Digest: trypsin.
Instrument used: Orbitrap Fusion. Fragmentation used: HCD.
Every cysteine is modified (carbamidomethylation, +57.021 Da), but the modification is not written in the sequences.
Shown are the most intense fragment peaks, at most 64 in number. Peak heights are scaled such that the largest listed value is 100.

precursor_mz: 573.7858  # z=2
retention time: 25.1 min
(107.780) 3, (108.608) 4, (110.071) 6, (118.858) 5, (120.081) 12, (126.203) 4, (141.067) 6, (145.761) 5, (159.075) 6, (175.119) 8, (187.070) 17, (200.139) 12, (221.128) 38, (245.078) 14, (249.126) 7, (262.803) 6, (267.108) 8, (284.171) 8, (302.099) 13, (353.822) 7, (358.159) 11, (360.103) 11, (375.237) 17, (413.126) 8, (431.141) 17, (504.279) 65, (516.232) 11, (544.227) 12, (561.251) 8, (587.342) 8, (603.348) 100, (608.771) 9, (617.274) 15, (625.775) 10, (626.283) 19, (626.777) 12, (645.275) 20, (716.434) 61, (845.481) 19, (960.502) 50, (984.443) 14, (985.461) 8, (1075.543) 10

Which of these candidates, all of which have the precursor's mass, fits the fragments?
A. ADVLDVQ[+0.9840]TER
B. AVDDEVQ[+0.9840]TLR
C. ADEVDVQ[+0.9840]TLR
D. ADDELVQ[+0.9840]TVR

(D)

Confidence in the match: 99%
Matched peaks: a2 at 159.075; y1 at 175.119; b2 at 187.070; int(DE) at 245.078; b3 at 302.099; int(DEL) at 358.159; int(DDE) at 360.103; y3 at 375.237; b4-H2O at 413.126; b4 at 431.141; y4 at 504.279; a5 at 516.232; b5 at 544.227; y5 at 603.348; y6 at 716.434; y7 at 845.481; y8 at 960.502; y9 at 1075.543